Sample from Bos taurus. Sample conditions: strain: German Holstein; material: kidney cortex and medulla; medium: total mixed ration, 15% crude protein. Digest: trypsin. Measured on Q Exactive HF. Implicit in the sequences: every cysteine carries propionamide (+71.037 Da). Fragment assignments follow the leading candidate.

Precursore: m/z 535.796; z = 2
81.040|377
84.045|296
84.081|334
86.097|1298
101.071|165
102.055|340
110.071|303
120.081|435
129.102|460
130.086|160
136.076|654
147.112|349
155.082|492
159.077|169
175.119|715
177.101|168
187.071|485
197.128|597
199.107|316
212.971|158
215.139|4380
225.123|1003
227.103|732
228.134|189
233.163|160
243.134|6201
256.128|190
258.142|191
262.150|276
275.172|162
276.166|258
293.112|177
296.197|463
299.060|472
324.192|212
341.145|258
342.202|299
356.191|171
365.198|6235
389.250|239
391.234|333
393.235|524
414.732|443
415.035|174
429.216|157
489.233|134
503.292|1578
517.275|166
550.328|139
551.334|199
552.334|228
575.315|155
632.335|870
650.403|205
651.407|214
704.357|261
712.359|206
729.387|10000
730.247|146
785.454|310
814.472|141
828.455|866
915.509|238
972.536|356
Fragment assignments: 84.045 immonium E-H2O, 86.097 immonium L/I, 102.055 a1, 175.119 y1, 197.128 internal VP, 199.107 internal PE-CO, 215.139 a2, 225.123 b2-H2O, 227.103 internal PE, 228.134 internal NL, 243.134 b2, 276.166 y2, 324.192 b3-H2O, 341.145 internal PEN, 342.202 b3, 356.191 y6-H2O^2, 365.198 y6^2, 389.250 y3, 414.732 y7^2, 503.292 y4, 632.335 y5, 712.359 y6-NH3, 729.387 y6, 828.455 y7
Suggested sequence: ELVPENLTR
Confidence: high
Bond coverage: 7 of 8
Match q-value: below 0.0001
Order not fixed by the main ion series: E1-L2